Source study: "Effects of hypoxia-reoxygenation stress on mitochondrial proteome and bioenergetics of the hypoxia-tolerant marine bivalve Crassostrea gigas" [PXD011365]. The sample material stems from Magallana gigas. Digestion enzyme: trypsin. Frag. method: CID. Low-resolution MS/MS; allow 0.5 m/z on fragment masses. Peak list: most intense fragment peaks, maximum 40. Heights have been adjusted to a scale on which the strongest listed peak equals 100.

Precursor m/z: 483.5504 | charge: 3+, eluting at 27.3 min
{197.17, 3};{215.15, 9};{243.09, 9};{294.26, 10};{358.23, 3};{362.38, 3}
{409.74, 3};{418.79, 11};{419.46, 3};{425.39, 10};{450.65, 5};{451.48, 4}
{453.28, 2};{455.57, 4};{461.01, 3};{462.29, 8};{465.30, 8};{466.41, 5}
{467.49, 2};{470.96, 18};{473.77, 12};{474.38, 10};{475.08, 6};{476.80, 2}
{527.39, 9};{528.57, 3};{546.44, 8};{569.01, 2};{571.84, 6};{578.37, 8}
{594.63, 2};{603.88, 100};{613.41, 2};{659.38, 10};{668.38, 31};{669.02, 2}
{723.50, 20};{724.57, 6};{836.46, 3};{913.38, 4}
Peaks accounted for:
y_2	294.26
y_7²⁺	425.39
y_9²⁺	546.44
y_10²⁺	603.88
y_11²⁺	668.38
b_2	243.09
b_3	358.23
b_7	836.46
b_7²⁺	418.79
b_10²⁺	578.37
y_11-H2O²⁺	659.38
b_4-H2O	453.28
b_7-H2O²⁺	409.74
a_2	215.15
Likeliest peptide: IEDLEVHGM[Oxidation]DM[Oxidation]K
Probability: 0.99
Explained intensity: 59% | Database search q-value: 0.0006 | Residues the ladder does not order: L4-E5, V6-H7, G8-D10, M11-K12